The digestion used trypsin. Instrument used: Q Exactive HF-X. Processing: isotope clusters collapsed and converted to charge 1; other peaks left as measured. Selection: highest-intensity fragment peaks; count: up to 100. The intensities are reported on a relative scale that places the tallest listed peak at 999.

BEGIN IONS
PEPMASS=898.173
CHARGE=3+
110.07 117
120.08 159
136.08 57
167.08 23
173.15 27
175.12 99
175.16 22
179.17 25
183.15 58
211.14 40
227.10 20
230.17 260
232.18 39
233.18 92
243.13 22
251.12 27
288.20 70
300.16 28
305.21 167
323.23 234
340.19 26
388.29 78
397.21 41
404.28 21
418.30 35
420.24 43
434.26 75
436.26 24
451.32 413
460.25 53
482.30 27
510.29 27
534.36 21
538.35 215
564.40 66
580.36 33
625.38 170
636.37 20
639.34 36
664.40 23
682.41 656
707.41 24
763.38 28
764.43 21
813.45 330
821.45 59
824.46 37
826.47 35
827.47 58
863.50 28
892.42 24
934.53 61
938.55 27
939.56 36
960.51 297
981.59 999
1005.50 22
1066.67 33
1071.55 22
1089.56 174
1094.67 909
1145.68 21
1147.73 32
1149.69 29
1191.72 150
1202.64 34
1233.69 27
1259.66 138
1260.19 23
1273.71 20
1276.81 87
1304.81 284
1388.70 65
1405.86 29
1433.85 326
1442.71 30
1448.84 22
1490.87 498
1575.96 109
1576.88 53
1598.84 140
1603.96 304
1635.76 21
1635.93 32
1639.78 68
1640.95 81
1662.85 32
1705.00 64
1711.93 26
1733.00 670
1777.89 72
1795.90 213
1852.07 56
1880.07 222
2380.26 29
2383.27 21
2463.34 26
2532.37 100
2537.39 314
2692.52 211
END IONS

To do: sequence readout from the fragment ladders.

The precursor is at m/z 898.173, its charge is 3+, and its neutral mass is 2691.497 Da.

With water plus a proton (19.018) as the starting point, the y ladder from the C-terminus reads:
y1 451.32: +432.30 = K(+304.21)
y2 538.35: +87.03 = S
y3 625.38: +87.03 = S
y4 682.41: +57.03 = G
y5 813.45: +131.04 = M
y6 960.51: +147.06 = F
y7 1089.56: +129.05 = E
y8 1202.64: +113.08 = L/I
y9 1259.66: +57.02 = G
y10 1388.70: +129.04 = E
y12 1598.84: +210.14 = a gap that fits L/I + P (order open)
y13 1711.93: +113.09 = L/I
Mass difference, last y ion to MH+: 980.57 = an unread stretch

b series, N-terminal residue first, counted from a proton (1.007):
b1 434.26: +433.25 = E with the terminal +304.21
b3 981.59: +547.33 = a gap that fits D + K(+304.21) (order open)
b4 1094.67: +113.08 = L/I
b5 1191.72: +97.05 = P
b6 1304.81: +113.09 = L/I
b7 1433.85: +129.04 = E
b8 1490.87: +57.02 = G
b9 1603.96: +113.09 = L/I
b10 1733.00: +129.04 = E
b11 1880.07: +147.07 = F

Putting the steps together: (+304.21)-E<547.33>LPLEGLEFMGSSK(+304.21). This is not a full sequence. L = Leu or Ile.

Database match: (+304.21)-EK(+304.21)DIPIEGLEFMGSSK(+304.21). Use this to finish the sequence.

K(+304.21)D accounts for the 547.33 gap (calc. 547.329).
The peptide's calculated mass is 2691.497 Da.

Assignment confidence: 99%
Fragment annotation:
| m/z | ion |
|---|---|
| 981.59 | b(3) |
| 1094.67 | b(4) |
| 1733.00 | b(10) |
| 682.41 | y(4) |
| 1490.87 | b(8) |
| 451.32 | y(1) |
| 813.45 | y(5) |
| 1433.85 | b(7) |
| 1603.96 | b(9) |
| 960.51 | y(6) |
| 1304.81 | b(6) |
| 1880.07 | b(11) |
| 538.35 | y(2) |
| 2692.52 | parent |
| 1089.56 | y(7) |
| 625.38 | y(3) |
| 305.21 | whole tag |
| 120.08 | F immonium |
| 1191.72 | b(5) |
| 1598.84 | y(12) |
| 1259.66 | y(9) |
| 1575.96 | a(9) |
| 1276.81 | a(6) |
| 434.26 | b(1) |
| 1388.70 | y(10) |
| 1705.00 | a(10) |
| 183.15 | int(IP-CO) |
| 1852.07 | a(11) |
| 397.21 | int(PIEG) |
| 211.14 | int(IP) |
| 639.34 | int(PIEGLE) |
| 1202.64 | y(8) |
| 1066.67 | a(4) |
| 1405.86 | a(7) |
| 300.16 | int(IEG) |
| 510.29 | int(PIEGL) |
| 340.19 | int(PIE) |
| 1711.93 | y(13) |
| 664.40 | y(4)-H2O |
| 243.13 | int(IE) |
| 1071.55 | y(7)-H2O |